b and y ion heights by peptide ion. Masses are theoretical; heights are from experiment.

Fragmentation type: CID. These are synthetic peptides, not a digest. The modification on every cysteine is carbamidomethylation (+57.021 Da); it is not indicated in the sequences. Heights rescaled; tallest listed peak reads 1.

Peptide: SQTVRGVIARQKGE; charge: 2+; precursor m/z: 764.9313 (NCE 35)
957.548: 1.000 = y9; 662.894: 0.591 = b12++; 534.817: 0.470 = b10++
841.489: 0.348 = b8; 572.315: 0.333 = b5; 691.405: 0.318 = b13++
912.526: 0.318 = b9; 688.374: 0.273 = y6; 801.458: 0.273 = y7
598.847: 0.258 = b11++; 728.405: 0.212 = b7; 606.862: 0.167 = y11++
617.337: 0.167 = y5; 1068.627: 0.167 = b10; 900.526: 0.136 = y8
657.386: 0.121 = y12++; 721.415: 0.121 = y13++; 333.177: 0.091 = y3
317.146: 0.061 = b3; 461.235: 0.061 = y4; 557.328: 0.061 = y10++
629.337: 0.061 = b6; 1196.686: 0.061 = b11; 216.098: 0.030 = b2
479.277: 0.030 = y9++; 416.214: 0.015 = b4; 1113.649: 0.015 = y10

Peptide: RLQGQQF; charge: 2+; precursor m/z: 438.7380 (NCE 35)
711.390: 1.000 = b6; 356.198: 0.840 = b6++; 583.331: 0.600 = b5
166.086: 0.560 = y1; 398.251: 0.510 = b3; 294.145: 0.300 = y2
479.225: 0.250 = y4; 270.192: 0.180 = b2; 422.203: 0.180 = y3
607.283: 0.120 = y5; 292.169: 0.110 = b5++; 455.272: 0.060 = b4

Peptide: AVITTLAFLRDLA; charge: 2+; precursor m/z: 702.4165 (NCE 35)
657.893: 1.000 = b12++; 1201.694: 0.717 = b11; 601.351: 0.667 = b11++
1086.667: 0.242 = b10; 474.267: 0.222 = y4; 543.837: 0.182 = b10++
670.413: 0.151 = b7; 805.457: 0.151 = y7; 930.566: 0.151 = b9
734.420: 0.141 = y6; 587.351: 0.131 = y5; 599.376: 0.101 = b6
817.482: 0.081 = b8; 918.541: 0.071 = y8; 617.364: 0.061 = y11++
666.898: 0.040 = y12++; 318.166: 0.030 = y3; 385.245: 0.030 = b4
486.292: 0.030 = b5; 1120.636: 0.030 = y10; 1019.588: 0.020 = y9
203.139: 0.010 = y2; 510.298: 0.010 = y9++

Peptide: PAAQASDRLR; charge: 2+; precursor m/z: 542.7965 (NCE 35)
444.304: 1.000 = y3; 641.289: 0.600 = b7; 288.203: 0.220 = y2
458.752: 0.160 = y8++; 910.474: 0.150 = b9; 175.119: 0.140 = y1
368.193: 0.140 = b4; 439.230: 0.140 = b5; 494.270: 0.120 = y9++
240.134: 0.110 = b3; 797.390: 0.110 = b8; 526.262: 0.060 = b6
169.097: 0.050 = b2; 423.233: 0.050 = y7++; 455.741: 0.050 = b9++
646.363: 0.050 = y5; 717.400: 0.040 = y6; 399.199: 0.030 = b8++
323.685: 0.020 = y5++; 359.204: 0.020 = y6++; 845.459: 0.020 = y7
916.496: 0.010 = y8

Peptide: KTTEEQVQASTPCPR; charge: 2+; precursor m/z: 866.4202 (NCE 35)
916.431: 1.000 = y8; 788.372: 0.861 = y7; 529.255: 0.848 = y4
717.335: 0.785 = y6; 1015.499: 0.747 = y9; 630.303: 0.532 = y5
816.410: 0.443 = b7; 1143.557: 0.443 = y10; 1203.585: 0.329 = b11
802.373: 0.304 = y14++; 1272.600: 0.304 = y11; 944.468: 0.253 = b8
1102.537: 0.253 = b10; 1502.690: 0.190 = y13; 751.849: 0.165 = y13++
589.283: 0.139 = b5; 1603.738: 0.139 = y14; 1401.643: 0.089 = y12
1460.669: 0.089 = b13; 432.202: 0.076 = y3; 1300.638: 0.063 = b12
272.172: 0.051 = y2; 460.240: 0.051 = b4; 701.325: 0.051 = y12++
779.364: 0.051 = b14++; 1557.721: 0.038 = b14; 572.282: 0.025 = y10++
508.256: 0.013 = b9++; 636.804: 0.013 = y11++

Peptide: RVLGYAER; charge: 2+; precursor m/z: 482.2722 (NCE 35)
789.425: 1.000 = b7; 175.119: 0.500 = y1; 807.436: 0.280 = y7
660.383: 0.220 = b6; 708.367: 0.210 = y6; 589.346: 0.170 = b5
595.283: 0.090 = y5; 369.261: 0.040 = b3; 426.282: 0.040 = b4
269.635: 0.030 = y4++; 256.177: 0.020 = b2; 375.199: 0.020 = y3
538.262: 0.020 = y4; 304.162: 0.010 = y2

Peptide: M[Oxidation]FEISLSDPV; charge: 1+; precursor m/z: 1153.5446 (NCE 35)
939.413: 1.000 = b8; 737.354: 0.200 = b6; 537.238: 0.140 = b4
824.386: 0.110 = b7; 624.270: 0.080 = b5; 424.154: 0.060 = b3
617.314: 0.060 = y6; 1036.466: 0.060 = b9; 730.398: 0.030 = y7
859.441: 0.020 = y8